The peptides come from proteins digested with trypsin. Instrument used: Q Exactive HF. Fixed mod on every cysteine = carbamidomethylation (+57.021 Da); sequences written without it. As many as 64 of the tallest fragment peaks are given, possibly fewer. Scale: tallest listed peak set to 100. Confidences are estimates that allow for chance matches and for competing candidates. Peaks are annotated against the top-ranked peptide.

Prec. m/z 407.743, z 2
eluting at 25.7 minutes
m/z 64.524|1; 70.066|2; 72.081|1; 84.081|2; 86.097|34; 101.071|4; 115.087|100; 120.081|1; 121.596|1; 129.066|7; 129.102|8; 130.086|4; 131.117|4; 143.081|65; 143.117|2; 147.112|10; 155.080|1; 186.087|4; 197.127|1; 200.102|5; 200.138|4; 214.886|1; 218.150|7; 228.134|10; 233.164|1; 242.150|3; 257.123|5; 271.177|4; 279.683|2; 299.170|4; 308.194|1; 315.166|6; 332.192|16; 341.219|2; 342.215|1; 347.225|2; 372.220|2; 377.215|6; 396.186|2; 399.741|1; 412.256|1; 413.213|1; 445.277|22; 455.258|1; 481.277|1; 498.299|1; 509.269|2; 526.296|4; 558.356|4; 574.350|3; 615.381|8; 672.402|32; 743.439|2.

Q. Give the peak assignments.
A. 147.11 = y1+ | 218.15 = y2+ | 332.19 = y3+ | 445.28 = y4+ | 558.36 = y5+ | 279.68 = y5++ | 615.38 = y6+ | 308.19 = y6++ | 672.40 = y7+ | 743.44 = y8+ | 372.22 = y8++ | 143.08 = b2+ | 200.10 = b3+ | 257.12 = b4+ | 129.10 = y1-H2O+ | 130.09 = y1-NH3+ | 200.14 = y2-H2O+ | 315.17 = y3-NH3+ | 115.09 = a2+ | 101.07 = internal AG-CO | 129.07 = internal AG | 186.09 = internal NA | 228.13 = internal LN | 299.17 = internal LNA | 341.22 = internal LLN | 412.26 = internal LLNA | 84.08 = K-NH3 immonium | 86.10 = L/I immonium

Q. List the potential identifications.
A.
#1 AAGGLLNAK (prob. 99%)

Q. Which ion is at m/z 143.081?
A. Ion: b2+. m/z: 143.081. Corresponds to the first 2 residues (AA), charge 1+.

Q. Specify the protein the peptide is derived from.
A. Receptor expression-enhancing protein (100123339, A0A7M7GBX9), residues 169 to 177.